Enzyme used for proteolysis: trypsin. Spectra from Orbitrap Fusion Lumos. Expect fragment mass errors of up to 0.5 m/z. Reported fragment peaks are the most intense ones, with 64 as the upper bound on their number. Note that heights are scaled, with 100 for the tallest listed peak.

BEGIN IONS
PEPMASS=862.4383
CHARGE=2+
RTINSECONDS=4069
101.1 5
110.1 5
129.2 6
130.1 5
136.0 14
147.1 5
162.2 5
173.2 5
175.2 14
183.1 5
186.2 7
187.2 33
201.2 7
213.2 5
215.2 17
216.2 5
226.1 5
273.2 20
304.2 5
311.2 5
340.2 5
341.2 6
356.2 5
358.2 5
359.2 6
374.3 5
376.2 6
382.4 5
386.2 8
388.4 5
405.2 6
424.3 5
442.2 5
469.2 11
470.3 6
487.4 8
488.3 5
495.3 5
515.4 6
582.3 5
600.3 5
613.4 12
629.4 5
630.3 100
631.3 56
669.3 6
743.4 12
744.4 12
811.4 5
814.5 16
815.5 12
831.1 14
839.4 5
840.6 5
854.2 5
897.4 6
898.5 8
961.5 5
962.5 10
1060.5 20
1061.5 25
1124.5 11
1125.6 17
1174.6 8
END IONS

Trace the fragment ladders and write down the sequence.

The precursor sits at m/z 862.4383 with charge 2+, so the neutral mass is 1722.862 Da.

y ladder, read from the C-terminal end, beginning with water plus a proton (19.018):
y1 175.2: +156.2 = R
y2 304.2: +129.0 = E
y3 405.2: +101.0 = T
y5 630.3: +225.1 = maybe K/Q + P; order not shown
y6 743.4: +113.1 = L/I
y7 814.5: +71.1 = A
y8 961.5: +147.0 = a mass that would fit F, or M(+15.99)
y9 1124.5: +163.0 = Y
End of the y ladder to MH+: 599.4 = an open gap

Here is the b series, read from the N-terminus and starting from a proton (1.007):
b2 215.2: +214.2 = maybe D + V, or L/I + T; order not shown
b4 359.2: +144.0 = maybe G + S; order not shown
b5 487.4: +128.2 = K/Q
b6 600.3: +112.9 = L/I

These steps get as far as [gap 214.2][gap 144.0](K/Q)LY[gap 147.0]AL[gap 225.1]TER, leaving the gaps open. Each L may be isoleucine.

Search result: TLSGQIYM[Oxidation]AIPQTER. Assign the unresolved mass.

214.2: TL, 214.132 by calculation
144.0: SG, 144.053 by calculation
147.0: M[Oxidation], 147.035 by calculation
225.1: PQ, 225.111 by calculation
Total: 1722.861 Da calculated, 1722.862 Da from the precursor.

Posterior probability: 0.99
Ion assignments: 175.2 (y1 +R); 304.2 (y2 +E); 405.2 (y3 +T); 630.3 (y5 +PQ); 743.4 (y6 +I); 814.5 (y7 +A); 961.5 (y8 +M[Oxidation]); 1124.5 (y9 +Y); 215.2 (b2 +TL); 359.2 (b4 +SG); 487.4 (b5 +Q); 600.3 (b6 +I); 515.4 (y4-H2O); 613.4 (y5-NH3); 341.2 (b4-H2O); 469.2 (b5-H2O); 582.3 (b6-H2O); 1174.6 (b11-NH3); 187.2 (a2); 136.0 (immonium Y)